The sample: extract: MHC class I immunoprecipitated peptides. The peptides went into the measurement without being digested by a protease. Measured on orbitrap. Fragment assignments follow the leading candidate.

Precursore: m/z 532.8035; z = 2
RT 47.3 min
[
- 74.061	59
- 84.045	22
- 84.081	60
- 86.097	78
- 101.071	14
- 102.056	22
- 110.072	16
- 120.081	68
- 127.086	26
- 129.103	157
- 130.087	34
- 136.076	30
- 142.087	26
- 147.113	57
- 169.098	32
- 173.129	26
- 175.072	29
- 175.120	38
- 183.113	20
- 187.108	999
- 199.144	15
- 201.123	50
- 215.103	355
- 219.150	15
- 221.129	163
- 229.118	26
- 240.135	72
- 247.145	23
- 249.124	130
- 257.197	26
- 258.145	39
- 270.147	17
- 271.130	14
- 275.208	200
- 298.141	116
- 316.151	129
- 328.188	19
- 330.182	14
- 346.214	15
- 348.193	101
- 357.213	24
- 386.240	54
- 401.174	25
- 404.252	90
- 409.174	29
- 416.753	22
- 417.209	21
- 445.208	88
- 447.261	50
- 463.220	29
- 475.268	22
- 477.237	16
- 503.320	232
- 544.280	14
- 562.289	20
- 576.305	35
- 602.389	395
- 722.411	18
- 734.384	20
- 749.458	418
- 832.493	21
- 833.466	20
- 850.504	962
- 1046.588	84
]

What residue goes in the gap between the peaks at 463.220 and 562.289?
The gap equals 99.069 and corresponds to valine (V), which has a residue mass of 99.068.

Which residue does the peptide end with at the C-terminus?
It is lysine (K).

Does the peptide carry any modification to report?
No, nothing to report.

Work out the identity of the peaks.
y1 at 147.113 | y2 at 275.208 | y3 at 404.252 | y4 at 503.320 | y5 at 602.389 | y6 at 749.458 | y7 at 850.504 | b2 at 215.103 | b3 at 316.151 | b4 at 463.220 | b5 at 562.289 | y1-H2O at 129.103 | y1-NH3 at 130.087 | y2-H2O at 257.197 | y3-H2O at 386.240 | y7-H2O at 832.493 | y7-H2O 2+ at 416.753 | b3-H2O at 298.141 | b4-H2O at 445.208 | b5-H2O at 544.280 | a2 at 187.108 | internal VT-CO at 173.129 | internal VT-H2O at 183.113 | internal VV at 199.144 | internal VT at 201.123 | internal FV-CO at 219.150 | internal TF-CO at 221.129 | internal VE at 229.118 | internal EK-H2O at 240.135 | internal FV at 247.145 | internal TF at 249.124 | internal EK at 258.145 | internal VVE at 328.188 | internal VTF-H2O at 330.182 | internal FVV at 346.214 | internal VTF at 348.193 | internal VEK at 357.213 | internal VTFV at 447.261 | imm. T at 74.061 | imm. E-H2O at 84.045 | imm. K-NH3 at 84.081 | imm. E at 102.056 | imm. F at 120.081

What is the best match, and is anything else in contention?
  DVTFVVEKK [almost certain, 99%]

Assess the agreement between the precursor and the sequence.
Error in ppm: +1.0 (calculated m/z 532.8030).

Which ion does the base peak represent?
m/z 187.108 represents a2, namely the first 2 residues (DV), charge 1+, minus CO.